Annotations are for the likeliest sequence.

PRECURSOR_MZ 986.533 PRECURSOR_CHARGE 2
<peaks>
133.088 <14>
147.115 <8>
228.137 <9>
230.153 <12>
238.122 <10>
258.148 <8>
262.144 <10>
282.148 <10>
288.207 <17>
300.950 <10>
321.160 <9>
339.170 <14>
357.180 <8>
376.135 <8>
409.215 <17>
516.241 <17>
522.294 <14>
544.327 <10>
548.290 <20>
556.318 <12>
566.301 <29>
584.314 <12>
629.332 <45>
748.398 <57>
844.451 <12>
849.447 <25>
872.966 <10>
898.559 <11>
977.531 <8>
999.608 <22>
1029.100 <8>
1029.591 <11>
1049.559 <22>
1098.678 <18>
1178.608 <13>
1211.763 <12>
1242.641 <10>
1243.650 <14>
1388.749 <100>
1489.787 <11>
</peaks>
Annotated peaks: y1 at 147.115, y2 at 262.144, y3 at 409.215, y4 at 522.294, y6 at 748.398, y7 at 849.447, y9 at 1049.559, y10 at 1178.608, y12 at 1388.749, y13 at 1489.787, y15^2 at 844.451, y16^2 at 872.966, b3 at 228.137, b7 at 584.314, b7-H2O at 566.301, a7 at 556.318, prec-H2O^2 at 977.531, internal GPTT at 357.180
Putative peptide: AGVGPTTPLESITPELFDK (prob. 99%)
Mods: none | Formula: C89H142N20O30 | Calculated mass: 1971.0201 Da | Cleavages seen: 12 of 18 | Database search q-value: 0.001 | Protein: diacetyl reductase [(S)-acetoin forming] (CKN69_03125, A0A7Z8CZS2) | Protein positions: 91-109 | Neutral mass: 1971.051 Da | Peptide ends: one end was not made by the enzyme | Stretches of unproven order: A1-V3, P5-T6, P8-L9, S11-I12, P14-E15

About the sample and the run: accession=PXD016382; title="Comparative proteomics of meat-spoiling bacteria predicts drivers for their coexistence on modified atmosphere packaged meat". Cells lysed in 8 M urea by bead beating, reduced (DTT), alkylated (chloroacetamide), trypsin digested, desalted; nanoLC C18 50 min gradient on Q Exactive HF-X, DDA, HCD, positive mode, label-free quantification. The sample: material: bacterial cells; medium: meat simulation medium; time: exponential growth phase. Cleaved with trypsin. Measured on Q Exactive HF-X (HCD).